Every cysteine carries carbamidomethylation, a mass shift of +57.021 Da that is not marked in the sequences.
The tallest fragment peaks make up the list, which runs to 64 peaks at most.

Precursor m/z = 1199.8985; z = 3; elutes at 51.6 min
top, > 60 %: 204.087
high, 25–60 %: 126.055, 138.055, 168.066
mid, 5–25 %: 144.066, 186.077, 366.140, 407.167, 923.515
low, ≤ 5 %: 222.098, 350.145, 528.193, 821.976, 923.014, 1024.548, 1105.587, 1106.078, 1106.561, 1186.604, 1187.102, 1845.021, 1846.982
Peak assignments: none made
Call: not identified
Measured neutral mass: 3596.674 Da

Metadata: Sample: Homo sapiens. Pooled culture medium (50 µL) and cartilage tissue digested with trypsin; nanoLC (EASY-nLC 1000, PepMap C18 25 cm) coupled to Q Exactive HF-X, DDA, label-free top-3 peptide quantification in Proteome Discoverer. The sample: material: articular cartilage; clinical group: normal (Collins grade 0-1); treatment: no treatment; time: 21 days culture; medium: low-glucose phenol red-free DMEM. Protease used: trypsin. Instrument = Q Exactive HF-X; fragmentation = HCD.